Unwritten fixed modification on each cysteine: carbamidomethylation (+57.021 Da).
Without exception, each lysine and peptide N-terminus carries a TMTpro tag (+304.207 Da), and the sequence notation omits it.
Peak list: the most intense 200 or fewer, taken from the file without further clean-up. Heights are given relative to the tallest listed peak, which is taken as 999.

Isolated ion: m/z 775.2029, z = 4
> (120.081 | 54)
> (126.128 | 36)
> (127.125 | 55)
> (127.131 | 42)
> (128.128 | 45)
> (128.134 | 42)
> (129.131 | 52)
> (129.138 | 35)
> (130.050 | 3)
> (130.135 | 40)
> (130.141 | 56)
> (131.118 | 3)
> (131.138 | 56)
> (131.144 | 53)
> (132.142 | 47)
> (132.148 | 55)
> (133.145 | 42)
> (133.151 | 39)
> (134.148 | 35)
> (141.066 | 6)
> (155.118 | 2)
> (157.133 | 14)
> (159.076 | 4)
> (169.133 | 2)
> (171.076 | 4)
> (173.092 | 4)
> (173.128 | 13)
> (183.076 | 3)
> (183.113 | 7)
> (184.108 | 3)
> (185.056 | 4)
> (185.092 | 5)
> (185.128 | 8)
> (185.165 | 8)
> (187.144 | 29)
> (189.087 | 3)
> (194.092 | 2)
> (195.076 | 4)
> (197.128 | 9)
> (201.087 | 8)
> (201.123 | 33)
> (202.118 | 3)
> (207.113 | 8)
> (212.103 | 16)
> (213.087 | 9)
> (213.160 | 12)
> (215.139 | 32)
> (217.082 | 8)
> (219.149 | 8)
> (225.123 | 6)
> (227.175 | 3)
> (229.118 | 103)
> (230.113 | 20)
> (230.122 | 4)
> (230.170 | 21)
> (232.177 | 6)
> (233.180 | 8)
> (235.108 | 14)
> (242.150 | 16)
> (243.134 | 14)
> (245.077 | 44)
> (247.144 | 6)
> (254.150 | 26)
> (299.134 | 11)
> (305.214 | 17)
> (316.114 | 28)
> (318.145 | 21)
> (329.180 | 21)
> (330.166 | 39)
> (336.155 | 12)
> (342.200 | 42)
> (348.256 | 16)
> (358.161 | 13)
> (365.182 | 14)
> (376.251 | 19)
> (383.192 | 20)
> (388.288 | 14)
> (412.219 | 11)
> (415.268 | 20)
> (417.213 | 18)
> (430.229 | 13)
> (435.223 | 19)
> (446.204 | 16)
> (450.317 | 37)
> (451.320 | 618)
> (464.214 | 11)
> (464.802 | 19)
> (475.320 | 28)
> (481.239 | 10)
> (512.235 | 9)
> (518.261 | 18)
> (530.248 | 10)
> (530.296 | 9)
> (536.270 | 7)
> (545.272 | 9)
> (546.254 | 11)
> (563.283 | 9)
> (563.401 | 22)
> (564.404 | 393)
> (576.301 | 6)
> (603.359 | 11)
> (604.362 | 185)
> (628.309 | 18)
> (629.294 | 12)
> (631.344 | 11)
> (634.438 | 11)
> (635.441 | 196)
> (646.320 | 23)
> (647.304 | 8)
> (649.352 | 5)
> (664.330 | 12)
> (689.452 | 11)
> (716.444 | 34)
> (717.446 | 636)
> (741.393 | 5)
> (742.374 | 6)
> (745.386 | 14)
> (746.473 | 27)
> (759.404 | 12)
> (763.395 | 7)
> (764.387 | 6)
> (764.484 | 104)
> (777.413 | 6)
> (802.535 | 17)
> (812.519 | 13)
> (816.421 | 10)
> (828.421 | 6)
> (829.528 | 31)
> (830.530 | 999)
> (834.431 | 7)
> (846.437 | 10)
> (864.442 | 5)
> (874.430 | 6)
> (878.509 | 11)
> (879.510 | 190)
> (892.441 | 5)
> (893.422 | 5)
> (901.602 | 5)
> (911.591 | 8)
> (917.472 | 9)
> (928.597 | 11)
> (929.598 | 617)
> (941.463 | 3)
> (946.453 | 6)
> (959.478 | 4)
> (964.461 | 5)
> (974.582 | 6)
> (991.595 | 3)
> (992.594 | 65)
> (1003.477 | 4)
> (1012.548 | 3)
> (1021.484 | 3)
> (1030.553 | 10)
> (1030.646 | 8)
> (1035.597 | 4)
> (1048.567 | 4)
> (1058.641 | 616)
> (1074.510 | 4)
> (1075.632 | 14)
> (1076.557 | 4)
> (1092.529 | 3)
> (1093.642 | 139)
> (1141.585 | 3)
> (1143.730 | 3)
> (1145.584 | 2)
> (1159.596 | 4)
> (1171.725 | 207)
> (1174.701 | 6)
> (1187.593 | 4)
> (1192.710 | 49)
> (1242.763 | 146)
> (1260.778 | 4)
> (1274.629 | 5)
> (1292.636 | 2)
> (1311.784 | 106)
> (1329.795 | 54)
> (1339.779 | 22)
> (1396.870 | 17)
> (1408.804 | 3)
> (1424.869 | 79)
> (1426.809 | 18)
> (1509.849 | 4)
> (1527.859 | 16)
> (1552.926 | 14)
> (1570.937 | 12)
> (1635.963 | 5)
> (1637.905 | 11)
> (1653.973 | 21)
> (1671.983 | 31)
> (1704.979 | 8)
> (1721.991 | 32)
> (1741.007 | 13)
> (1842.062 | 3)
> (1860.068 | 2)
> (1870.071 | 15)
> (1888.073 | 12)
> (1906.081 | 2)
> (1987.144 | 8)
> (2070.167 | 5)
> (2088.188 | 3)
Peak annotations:
m/z 451.320: y1 +K
m/z 564.404: y2 +I
m/z 635.441: y3 +A
m/z 764.484: y4 +E
m/z 879.510: y5 +D
m/z 992.594: y6 +L
m/z 1093.642: y7 +T
m/z 1192.710: y8 +V
m/z 1339.779: y9 +F
m/z 1426.809: y10 +S
m/z 1527.859: y11 +T
m/z 376.251: b1 +A
m/z 475.320: b2 +V
m/z 604.362: b3 +E
m/z 717.446: b4 +L
m/z 830.530: b5 +L
m/z 929.598: b6 +V
m/z 1058.641: b7 +E
m/z 1171.725: b8 +L
m/z 1242.763: b9 +A
m/z 1329.795: b10 +S
m/z 1570.937: b12 +LQ
m/z 1671.983: b13 +T
m/z 1906.081: b15 +SF
m/z 746.473: y4-H2O
m/z 974.582: y6-H2O
m/z 1075.632: y7-H2O
m/z 1174.701: y8-H2O
m/z 1408.804: y10-H2O
m/z 1509.849: y11-H2O
m/z 1637.905: y12-H2O
m/z 812.519: b5-H2O
m/z 911.591: b6-H2O
m/z 1311.784: b10-H2O
m/z 1424.869: b11-H2O
m/z 1552.926: b12-H2O
m/z 1653.973: b13-H2O
m/z 1741.007: b14-H2O
m/z 1888.073: b15-H2O
m/z 1987.144: b16-H2O
m/z 2088.188: b17-H2O
m/z 348.256: a1
m/z 689.452: a4
m/z 802.535: a5
m/z 901.602: a6
m/z 1030.646: a7
m/z 1143.730: a8
m/z 141.066: internal AS-H2O
m/z 157.133: internal LA-CO
m/z 159.076: internal AS
m/z 171.076: internal TS-H2O
m/z 173.092: internal EA-CO
m/z 173.128: internal SL-CO
m/z 183.076: internal EA-H2O
m/z 183.113: internal SL-H2O
m/z 185.128: internal LA
m/z 185.165: internal LV-CO
m/z 187.144: internal TL-CO
m/z 189.087: internal TS
m/z 197.128: internal TL-H2O
m/z 201.087: internal EA
m/z 201.123: internal SL
m/z 202.118: internal QT-CO
m/z 207.113: internal SF-CO
m/z 212.103: internal QT-H2O
m/z 213.160: internal LV
m/z 215.139: internal TL
m/z 217.082: internal DE-CO
m/z 219.149: internal FV-CO
m/z 225.123: internal EL-H2O
m/z 227.175: internal LL
m/z 229.118: internal VE
m/z 230.113: internal QT
m/z 235.108: internal SF
m/z 242.150: internal LQ
m/z 243.134: internal EL
m/z 245.077: internal DE
m/z 247.144: internal FV
m/z 316.114: internal DEA
m/z 318.145: internal TSF-H2O
m/z 329.180: internal SLQ
m/z 330.166: internal TLD
m/z 336.155: internal TSF
m/z 342.200: internal VEL
m/z 358.161: internal LDE
m/z 430.229: internal SLQT
m/z 435.223: internal TSFV
m/z 464.214: internal QTSF
m/z 120.081: F immonium
m/z 305.214: tag ion
m/z 126.128: reporter ion
m/z 127.125: reporter ion
m/z 127.131: reporter ion
m/z 128.128: reporter ion
m/z 128.134: reporter ion
m/z 129.131: reporter ion
m/z 129.138: reporter ion
m/z 130.135: reporter ion
m/z 130.141: reporter ion
m/z 131.138: reporter ion
m/z 131.144: reporter ion
m/z 132.142: reporter ion
m/z 132.148: reporter ion
m/z 133.145: reporter ion
m/z 133.151: reporter ion
m/z 134.148: reporter ion
m/z 230.122: internal VE isotope
Proposed peptide: AVELLVELASLQTSFVTLDEAIK
Match probability: 99%
Modified residues: only the fixed ones; Monoisotopic mass: 3096.7819 Da; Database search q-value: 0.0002; Protein: V-type proton ATPase subunit D (Atp6v1d, A0A8I6A161); Residues: 141-163

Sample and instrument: The sample material stems from Rattus norvegicus. Sample conditions: material: hippocampus; time: young adult (8 weeks old at start); tmt mix: ethanol gavage and water gavage rats; fraction: 16. Proteins were digested with trypsin. The experiment used Q Exactive HF as its mass spectrometer.